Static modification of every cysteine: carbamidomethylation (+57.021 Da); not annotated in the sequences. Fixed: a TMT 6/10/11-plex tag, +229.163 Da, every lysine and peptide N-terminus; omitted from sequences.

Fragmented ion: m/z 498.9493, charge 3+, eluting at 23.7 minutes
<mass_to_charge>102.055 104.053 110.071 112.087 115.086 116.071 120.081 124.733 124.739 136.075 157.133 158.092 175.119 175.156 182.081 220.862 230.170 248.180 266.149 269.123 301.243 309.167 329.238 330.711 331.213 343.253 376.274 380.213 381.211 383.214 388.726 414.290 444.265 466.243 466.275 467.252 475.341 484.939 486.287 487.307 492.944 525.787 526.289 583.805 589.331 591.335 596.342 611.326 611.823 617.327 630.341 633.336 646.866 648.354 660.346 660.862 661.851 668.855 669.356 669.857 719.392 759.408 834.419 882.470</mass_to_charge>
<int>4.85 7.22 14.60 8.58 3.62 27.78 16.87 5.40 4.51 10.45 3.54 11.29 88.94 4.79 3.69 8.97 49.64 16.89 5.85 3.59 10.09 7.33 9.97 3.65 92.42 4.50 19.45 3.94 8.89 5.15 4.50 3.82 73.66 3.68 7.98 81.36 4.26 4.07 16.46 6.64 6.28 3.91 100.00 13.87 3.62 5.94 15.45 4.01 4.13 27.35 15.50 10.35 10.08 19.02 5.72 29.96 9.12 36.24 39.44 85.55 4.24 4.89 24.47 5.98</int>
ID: VDFGADKER [almost certain, 99%]
Error: +1.1 ppm
Matched intensity: 53%
Bond coverage: 8 of 8
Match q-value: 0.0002
Organism: Oceanidesulfovibrio marinus
Labelled peaks:
m/z 102.055: imm E
m/z 112.087: imm R-NH3
m/z 120.081: imm F
m/z 158.092: y1-NH3
m/z 175.119: y1
m/z 230.170: intact tag
m/z 301.243: a1
m/z 329.238: b1
m/z 331.213: y3 2+
m/z 380.213: y4-NH3 2+
m/z 388.726: y4 2+
m/z 444.265: b2
m/z 487.307: internal KE
m/z 492.944: precursor-H2O 3+
m/z 526.289: y7 2+
m/z 583.805: y8 2+
m/z 591.335: b3
m/z 596.342: b7 2+
m/z 630.341: b4-H2O
m/z 648.354: b4
m/z 660.862: b8 2+
m/z 719.392: b5
m/z 834.419: b6

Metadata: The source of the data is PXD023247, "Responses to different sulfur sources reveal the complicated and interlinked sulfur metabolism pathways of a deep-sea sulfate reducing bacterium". Organism: Oceanidesulfovibrio marinus. Experimental condition: run type: fraction series; strain: CS1; material: cells. enzyme=trypsin. The instrument in this experiment was Q Exactive Plus; ions were fragmented by HCD.